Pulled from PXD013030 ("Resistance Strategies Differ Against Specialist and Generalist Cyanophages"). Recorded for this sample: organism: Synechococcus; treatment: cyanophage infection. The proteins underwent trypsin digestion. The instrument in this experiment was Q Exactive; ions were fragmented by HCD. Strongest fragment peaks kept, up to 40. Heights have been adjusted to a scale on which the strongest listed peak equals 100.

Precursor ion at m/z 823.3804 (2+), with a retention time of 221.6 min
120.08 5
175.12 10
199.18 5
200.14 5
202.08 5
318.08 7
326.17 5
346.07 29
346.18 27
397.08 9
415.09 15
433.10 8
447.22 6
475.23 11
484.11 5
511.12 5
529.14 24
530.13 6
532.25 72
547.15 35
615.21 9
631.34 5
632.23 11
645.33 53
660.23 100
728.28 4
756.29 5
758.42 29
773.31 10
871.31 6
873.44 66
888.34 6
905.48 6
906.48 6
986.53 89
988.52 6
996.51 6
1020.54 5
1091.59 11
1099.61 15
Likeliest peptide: C(+39.99)DSSNILDILGEGNR (0.70)
Precursor neutral mass: 1644.746 Da
Peak annotations: 175.12 [y1+], 346.18 [y3+], 475.23 [y4+], 532.25 [y5+], 645.33 [y6+], 758.42 [y7+], 873.44 [y8+], 986.53 [y9+], 1099.61 [y10+], 346.07 [b3+], 433.10 [b4+], 547.15 [b5+], 660.23 [b6+], 773.31 [b7+], 888.34 [b8+], 415.09 [b4-H2O+], 529.14 [b5-H2O+], 756.29 [b7-NH3+], 871.31 [b8-NH3+], 318.08 [a3+], 632.23 [a6+], 202.08 [SN internal]